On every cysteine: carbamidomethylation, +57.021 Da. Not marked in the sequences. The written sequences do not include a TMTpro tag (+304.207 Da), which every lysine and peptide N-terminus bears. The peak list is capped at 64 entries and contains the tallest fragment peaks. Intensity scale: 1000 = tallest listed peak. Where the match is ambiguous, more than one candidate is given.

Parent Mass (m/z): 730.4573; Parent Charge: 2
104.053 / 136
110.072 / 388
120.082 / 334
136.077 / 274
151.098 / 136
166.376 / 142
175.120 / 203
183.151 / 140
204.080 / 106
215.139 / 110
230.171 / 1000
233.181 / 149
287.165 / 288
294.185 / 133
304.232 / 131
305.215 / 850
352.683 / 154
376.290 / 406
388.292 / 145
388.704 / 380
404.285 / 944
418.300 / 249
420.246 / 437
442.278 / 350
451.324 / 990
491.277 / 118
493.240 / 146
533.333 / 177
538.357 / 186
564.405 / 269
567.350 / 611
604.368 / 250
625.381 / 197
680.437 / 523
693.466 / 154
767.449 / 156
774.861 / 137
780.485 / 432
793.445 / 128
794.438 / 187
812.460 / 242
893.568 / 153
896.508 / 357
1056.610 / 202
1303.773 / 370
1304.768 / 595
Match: VYISELK
Estimated probability: 99%
Mods: only the fixed ones; Formula: C56[13C]14H116N10[15N]4O18; Monoisotopic mass: 1458.8943 Da; Explained intensity: 41%; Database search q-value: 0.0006; Protein match: Microtubule-actin cross-linking factor 1, isoforms 1/2/3/4 (Macf1, Q9QXZ0); Residues: 1048-1054; Observed mass: 1458.900 Da; Stretches of unproven order: S4-E5
Fragment ions: 451.324 y1 | 404.285 b1 | 305.215 cleaved tag | 567.350 b2 | 680.437 b3 | 780.485 y4 | 376.290 a1 | 896.508 b5 | 136.077 Imm-Y | 564.405 y2 | 893.568 y5

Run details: Biological source: Mus musculus. Sample conditions: material: medial prefrontal cortex. The proteins were cleaved with trypsin. For these measurements the instrument was Orbitrap Fusion Lumos.